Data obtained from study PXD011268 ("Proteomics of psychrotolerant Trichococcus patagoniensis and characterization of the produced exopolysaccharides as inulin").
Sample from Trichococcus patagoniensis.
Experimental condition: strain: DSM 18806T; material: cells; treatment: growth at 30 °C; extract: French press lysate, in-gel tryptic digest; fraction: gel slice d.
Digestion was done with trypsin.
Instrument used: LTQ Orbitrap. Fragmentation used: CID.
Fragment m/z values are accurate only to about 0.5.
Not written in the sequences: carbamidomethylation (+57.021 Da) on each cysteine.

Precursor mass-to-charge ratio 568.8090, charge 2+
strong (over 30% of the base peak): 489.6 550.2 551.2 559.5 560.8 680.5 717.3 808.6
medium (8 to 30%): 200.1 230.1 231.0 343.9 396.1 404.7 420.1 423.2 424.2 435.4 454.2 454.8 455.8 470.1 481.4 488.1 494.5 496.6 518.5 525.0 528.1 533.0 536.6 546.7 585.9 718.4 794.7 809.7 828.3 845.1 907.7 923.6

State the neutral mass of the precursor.
In daltons, 1135.603, from (m/z − 1.00728) × 2.

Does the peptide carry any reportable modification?
The answer is no.

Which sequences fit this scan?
{"TGAVQEKTFR": "99%"}

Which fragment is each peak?
- y3+ +TFR, 423.2
- y4+ +K, 551.2
- y5+ +E, 680.5
- y6+ +Q, 808.6
- y6++, 404.7
- y7++ +V, 454.2
- y8++ +A, 489.6
- y9++ +G, 518.5
- b3+ +TGA, 230.1
- parent-H2O++, 559.5
- y6+ 13C, 809.7

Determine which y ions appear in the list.
y3, y4, y5, y6, y7, y8 and y9.

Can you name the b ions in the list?
b3.

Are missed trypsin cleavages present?
1 left uncut: after K7.

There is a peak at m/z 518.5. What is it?
You are looking at y9++ at m/z 518.5, which corresponds to the last 9 residues (GAVQEKTFR), charge 2+.